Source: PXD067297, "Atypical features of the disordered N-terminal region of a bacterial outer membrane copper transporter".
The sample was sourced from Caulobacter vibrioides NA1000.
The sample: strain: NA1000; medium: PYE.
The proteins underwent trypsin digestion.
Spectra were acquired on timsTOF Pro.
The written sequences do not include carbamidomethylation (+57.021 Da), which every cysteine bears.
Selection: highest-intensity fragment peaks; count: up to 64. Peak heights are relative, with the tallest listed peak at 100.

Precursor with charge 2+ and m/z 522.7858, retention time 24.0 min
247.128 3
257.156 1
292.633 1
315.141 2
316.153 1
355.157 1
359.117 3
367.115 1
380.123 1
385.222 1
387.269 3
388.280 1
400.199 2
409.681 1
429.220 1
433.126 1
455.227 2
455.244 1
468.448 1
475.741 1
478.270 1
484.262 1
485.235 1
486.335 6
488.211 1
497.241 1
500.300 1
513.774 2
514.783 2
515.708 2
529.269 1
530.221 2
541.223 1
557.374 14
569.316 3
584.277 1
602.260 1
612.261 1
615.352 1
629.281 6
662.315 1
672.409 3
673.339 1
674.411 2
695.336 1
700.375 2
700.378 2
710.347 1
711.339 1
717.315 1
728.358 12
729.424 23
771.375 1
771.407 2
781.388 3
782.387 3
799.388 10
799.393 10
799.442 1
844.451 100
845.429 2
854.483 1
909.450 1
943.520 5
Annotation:
y2-17 257.16
b3 316.15
b4-18 355.16
internal-DGDA 359.12
y3 387.27
y4 486.34
precursor-18^2 513.77
b6-18 541.22
y5 557.37
y6 672.41
y7 729.42
b8 771.38
y8 844.45
y9 943.52
Proposed sequence: TVDGDAVIVR - 99%
Formula: C44H77N13O16; Theoretical neutral mass: 1043.5611 Da; Explained intensity: 60%; Organism: Caulobacter vibrioides; Specificity: one end was not made by the enzyme